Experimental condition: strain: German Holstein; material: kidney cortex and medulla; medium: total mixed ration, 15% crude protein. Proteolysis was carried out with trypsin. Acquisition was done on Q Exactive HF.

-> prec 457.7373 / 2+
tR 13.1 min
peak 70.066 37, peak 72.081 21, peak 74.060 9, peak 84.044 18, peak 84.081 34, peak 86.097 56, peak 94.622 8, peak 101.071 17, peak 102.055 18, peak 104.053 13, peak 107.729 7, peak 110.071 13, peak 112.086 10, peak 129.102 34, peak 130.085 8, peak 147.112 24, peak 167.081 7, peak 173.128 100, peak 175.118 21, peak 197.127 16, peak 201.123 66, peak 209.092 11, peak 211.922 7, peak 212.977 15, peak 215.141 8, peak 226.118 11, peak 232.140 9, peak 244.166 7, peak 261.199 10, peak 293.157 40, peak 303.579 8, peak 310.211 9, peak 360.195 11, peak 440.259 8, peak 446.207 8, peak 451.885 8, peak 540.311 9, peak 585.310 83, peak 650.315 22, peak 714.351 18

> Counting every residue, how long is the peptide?
The peptide has 8 residues.

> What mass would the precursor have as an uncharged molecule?
913.460 Da, obtained as 2 × (m/z − 1.00728).

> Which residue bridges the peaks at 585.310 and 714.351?
A residue mass of 129.043, that of glutamate (E), matches the observed gap of 129.041.

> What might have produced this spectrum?
SLEPQQGR
Reliability: very strong, 99%

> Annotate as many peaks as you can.
173.128 a(2) | 585.310 y(5) | 201.123 b(2) | 86.097 imm(L/I) | 293.157 y(5) 2+ | 70.066 imm(P) | 175.118 y(1) | 102.055 imm(E) | 714.351 y(6) | 84.044 imm(E-H2O) | 101.071 imm(Q) | 226.118 internal PQ | 360.195 y(3) | 112.086 imm(R-NH3) | 232.140 y(2)

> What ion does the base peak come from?
The signal at m/z 173.128 corresponds to a(2), namely the first 2 residues (SL), charge 1+, minus CO.

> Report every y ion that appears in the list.
y1, y2, y3, y5 and y6.

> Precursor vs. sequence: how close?
Calculated m/z: 457.7381; error: -1.9 ppm.